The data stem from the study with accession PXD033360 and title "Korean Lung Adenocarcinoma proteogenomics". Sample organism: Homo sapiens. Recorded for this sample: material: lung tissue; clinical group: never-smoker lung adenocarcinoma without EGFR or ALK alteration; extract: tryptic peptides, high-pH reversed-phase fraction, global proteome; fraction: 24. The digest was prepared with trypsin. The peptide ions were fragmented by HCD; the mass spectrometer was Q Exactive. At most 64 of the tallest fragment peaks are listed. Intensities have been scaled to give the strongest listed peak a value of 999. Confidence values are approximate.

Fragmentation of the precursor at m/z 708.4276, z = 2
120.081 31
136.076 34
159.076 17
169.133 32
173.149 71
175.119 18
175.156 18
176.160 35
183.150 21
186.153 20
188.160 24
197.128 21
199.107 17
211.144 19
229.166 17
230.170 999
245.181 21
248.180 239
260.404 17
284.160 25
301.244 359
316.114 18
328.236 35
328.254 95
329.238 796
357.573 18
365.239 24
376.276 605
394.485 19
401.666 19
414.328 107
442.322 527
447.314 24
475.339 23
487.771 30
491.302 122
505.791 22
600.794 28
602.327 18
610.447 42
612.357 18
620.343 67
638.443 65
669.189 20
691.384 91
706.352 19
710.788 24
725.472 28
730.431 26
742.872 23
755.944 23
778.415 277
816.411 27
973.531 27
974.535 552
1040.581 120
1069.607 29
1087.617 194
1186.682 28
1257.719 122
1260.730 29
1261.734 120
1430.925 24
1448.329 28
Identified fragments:
376.28 → y1 +K[+229.1629]
491.30 → y2 +D
620.34 → y3 +E
691.38 → y4 +A
778.42 → y5 +S
974.54 → y7 +PV
487.77 → y7++
1087.62 → y8 +L
329.24 → b1 +[+229.1629]-V
442.32 → b2 +L
638.44 → b4 +PV
725.47 → b5 +S
1040.58 → b8 +AED
1069.61 → y8-H2O
301.24 → a1
414.33 → a2
610.45 → a4
159.08 → int(SA)
169.13 → int(PV-CO)
183.15 → int(LP-CO)
197.13 → int(PV)
211.14 → int(LP)
284.16 → int(PVS)
316.11 → int(AED)
230.17 → intact tag
Proposed peptide: [+229.1629]-VLPVSAEDK[+229.1629] (confident)
Modified residues: a TMT 6/10/11-plex tag on the N-terminus and a TMT 6/10/11-plex tag on K9
Share of listed intensity explained: 78%
Backbone bonds with an ion: 7 of 8
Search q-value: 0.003
From protein: Bifunctional 3'-phosphoadenosine 5'-phosphosulfate synthase 2 (PAPSS2, O95340)
Taxon: Homo sapiens
Neutral mass: 1414.841 Da
Termini: one end was not made by the enzyme
Residues the ladder does not order: P3-V4